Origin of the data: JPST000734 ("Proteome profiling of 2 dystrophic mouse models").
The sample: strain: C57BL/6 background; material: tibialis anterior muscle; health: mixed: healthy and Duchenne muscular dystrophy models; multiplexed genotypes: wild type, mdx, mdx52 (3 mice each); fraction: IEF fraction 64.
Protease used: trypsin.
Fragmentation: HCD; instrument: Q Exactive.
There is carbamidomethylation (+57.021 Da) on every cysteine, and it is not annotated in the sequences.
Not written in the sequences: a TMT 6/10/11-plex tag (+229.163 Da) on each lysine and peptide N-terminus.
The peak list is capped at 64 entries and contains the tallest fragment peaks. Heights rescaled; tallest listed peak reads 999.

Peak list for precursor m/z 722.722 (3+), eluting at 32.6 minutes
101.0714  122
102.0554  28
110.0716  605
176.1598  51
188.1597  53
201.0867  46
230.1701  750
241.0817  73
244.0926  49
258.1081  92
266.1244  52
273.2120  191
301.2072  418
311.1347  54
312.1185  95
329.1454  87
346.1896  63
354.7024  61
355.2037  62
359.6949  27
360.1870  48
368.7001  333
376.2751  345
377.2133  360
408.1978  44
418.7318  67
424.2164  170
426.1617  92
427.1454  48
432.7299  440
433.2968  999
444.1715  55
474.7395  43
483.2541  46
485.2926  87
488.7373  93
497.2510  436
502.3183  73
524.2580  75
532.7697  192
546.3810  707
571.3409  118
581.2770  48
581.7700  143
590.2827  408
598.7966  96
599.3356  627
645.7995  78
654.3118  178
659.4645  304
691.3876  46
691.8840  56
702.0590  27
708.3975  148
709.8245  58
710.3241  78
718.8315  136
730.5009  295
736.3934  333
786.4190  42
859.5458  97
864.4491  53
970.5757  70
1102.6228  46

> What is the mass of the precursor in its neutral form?
2165.144 Da, obtained as 3 × (m/z − 1.00728).

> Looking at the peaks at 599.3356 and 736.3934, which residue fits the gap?
Observed 137.0578, residue mass 137.0589, matched to histidine (H).

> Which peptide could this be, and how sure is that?
APSNHQEADQEALLGK (secure)

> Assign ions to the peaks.
101.0714 is imm. Q; 102.0554 is imm. E; 110.0716 is imm. H; 201.0867 is internal-EA; 230.1701 is cleaved tag; 244.0926 is internal-DQ; 258.1081 is internal-QE; 266.1244 is internal-HQ; 273.2120 is a1; 301.2072 is b1; 311.1347 is internal-QEA-H2O; 329.1454 is internal-QEA; 359.6949 is b5-H2O++; 360.1870 is b5-NH3++; 368.7001 is b5++; 376.2751 is y1; 424.2164 is b6-NH3++; 432.7299 is b6++; 433.2968 is y2; 444.1715 is internal-QEAD; 485.2926 is b3; 488.7373 is b7-NH3++; 497.2510 is b7++; 524.2580 is b8-NH3++; 532.7697 is b8++; 546.3810 is y3; 571.3409 is a4; 581.2770 is b9-H2O++; 581.7700 is b9-NH3++; 590.2827 is b9++; 599.3356 is b4; 645.7995 is b10-NH3++; 654.3118 is b10++; 659.4645 is y4; 708.3975 is a5; 709.8245 is b11-H2O++; 710.3241 is b11-NH3++; 718.8315 is b11++; 730.5009 is y5; 736.3934 is b5; 859.5458 is y6; 864.4491 is b6; 970.5757 is y7-NH3; 1102.6228 is y8

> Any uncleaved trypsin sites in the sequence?
No, none.